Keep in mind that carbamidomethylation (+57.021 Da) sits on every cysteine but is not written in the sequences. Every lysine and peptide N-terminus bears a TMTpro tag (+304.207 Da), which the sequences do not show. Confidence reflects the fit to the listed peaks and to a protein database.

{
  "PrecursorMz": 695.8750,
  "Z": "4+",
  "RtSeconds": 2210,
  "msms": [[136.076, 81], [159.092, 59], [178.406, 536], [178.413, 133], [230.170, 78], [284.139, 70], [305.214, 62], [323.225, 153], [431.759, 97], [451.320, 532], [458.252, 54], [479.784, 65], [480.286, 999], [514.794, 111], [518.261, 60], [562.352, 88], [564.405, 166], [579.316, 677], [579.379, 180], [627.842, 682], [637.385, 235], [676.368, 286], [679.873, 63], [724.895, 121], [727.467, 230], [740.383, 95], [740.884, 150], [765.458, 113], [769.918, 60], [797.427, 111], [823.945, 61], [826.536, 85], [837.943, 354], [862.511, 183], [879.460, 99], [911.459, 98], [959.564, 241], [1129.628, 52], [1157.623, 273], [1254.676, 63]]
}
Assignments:
- y1, 451.320
- y2, 579.379
- y3, 765.458
- y4, 862.511
- y4++, 431.759
- y5, 959.564
- y5++, 480.286
- b6++, 458.252
- b7++, 514.794
- b8, 1157.623
- b8++, 579.316
- b9, 1254.676
- b9++, 627.842
- b10++, 676.368
- b11++, 724.895
- b13++, 837.943
- b14++, 911.459
- y2-NH3, 562.352
- a8, 1129.628
- parent-CH4SO++++, 679.873
- internal PW, 284.139
- internal PPPPE, 518.261
- imm W, 159.092
- tag ion, 305.214
ID: GGRPNEIEPPPPEM[Oxidation]PPWQK, 99%
Modified residues: oxidation on M14 | Calculated monoisotopic mass: 2779.4613 Da | Precursor error: +3.5 ppm | Intensity explained: 70% | Backbone bonds with an ion: 12 of 18 | Measured neutral mass: 2779.471 Da

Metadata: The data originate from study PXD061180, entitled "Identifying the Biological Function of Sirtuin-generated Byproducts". The sample derives from Homo sapiens. Conditions of this sample: strain: HCT116; material: cell lysate; extract: soluble fraction after 48-58 °C heat gradient; multiplexed treatments: water control, O-acetyl-ADP-ribose, ADP-ribose, nicotinamide, NAD, AMP (1 mM each). Cleaved with trypsin. How were the spectra acquired? On Orbitrap Fusion Lumos, using HCD.